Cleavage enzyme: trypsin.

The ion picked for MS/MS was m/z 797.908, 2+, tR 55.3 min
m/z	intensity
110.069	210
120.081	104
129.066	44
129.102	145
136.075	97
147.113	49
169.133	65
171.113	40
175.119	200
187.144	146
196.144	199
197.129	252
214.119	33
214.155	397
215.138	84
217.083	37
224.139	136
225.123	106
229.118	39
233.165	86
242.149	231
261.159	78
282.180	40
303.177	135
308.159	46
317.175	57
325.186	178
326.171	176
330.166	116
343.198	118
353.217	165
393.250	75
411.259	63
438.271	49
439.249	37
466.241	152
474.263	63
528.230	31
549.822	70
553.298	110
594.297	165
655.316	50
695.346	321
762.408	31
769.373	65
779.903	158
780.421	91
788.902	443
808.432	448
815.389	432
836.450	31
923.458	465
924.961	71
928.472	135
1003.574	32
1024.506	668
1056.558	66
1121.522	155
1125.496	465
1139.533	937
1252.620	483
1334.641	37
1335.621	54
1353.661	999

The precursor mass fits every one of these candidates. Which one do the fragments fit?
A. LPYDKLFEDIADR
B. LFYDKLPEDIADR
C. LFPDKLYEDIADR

B
The matched b and y ions number 3 for A, 9 for B and 5 for C.

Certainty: 99%
Peaks accounted for: 120.081 Imm-F, 136.075 Imm-Y, 175.119 y1, 233.165 a2, 261.159 b2, 439.249 b7++, 474.263 y4, 762.408 b6-H2O, 780.421 b6, 788.902 parent-H2O++, 815.389 y7, 928.472 y8, 1056.558 y9, 1334.641 y11